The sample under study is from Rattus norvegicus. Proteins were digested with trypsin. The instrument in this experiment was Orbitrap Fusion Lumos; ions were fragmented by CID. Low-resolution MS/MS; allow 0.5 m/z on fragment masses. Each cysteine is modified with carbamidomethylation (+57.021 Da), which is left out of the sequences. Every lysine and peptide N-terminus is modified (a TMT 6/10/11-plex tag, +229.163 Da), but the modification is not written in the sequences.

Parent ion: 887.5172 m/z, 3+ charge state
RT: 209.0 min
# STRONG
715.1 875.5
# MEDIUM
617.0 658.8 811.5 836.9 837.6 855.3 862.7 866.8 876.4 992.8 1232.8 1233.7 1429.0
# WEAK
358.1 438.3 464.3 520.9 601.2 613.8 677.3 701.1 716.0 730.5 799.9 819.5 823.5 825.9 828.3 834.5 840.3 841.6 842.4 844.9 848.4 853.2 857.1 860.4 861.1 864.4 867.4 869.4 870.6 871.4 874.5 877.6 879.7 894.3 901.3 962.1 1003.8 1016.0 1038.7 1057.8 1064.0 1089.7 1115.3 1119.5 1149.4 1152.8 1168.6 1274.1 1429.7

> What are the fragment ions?
y4+ (677.3), y6+ +PT (875.5), y9+ +PFL (1232.8), y9++ (617.0), y11++ +NL (730.5), y13++ +LC (866.8), b7++ (658.8), b8+ +L (1429.0), b8++ (715.1), b10++ +PF (836.9), b13++ +LPT (992.8), y6+ isotope (876.4), y9+ isotope (1233.7)

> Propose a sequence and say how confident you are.
KLVELCNLPFLPTPM[Oxidation]GK
Confidence in the match: confident
Competing matches: none in contention

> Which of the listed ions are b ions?
b7, b8, b10 and b13.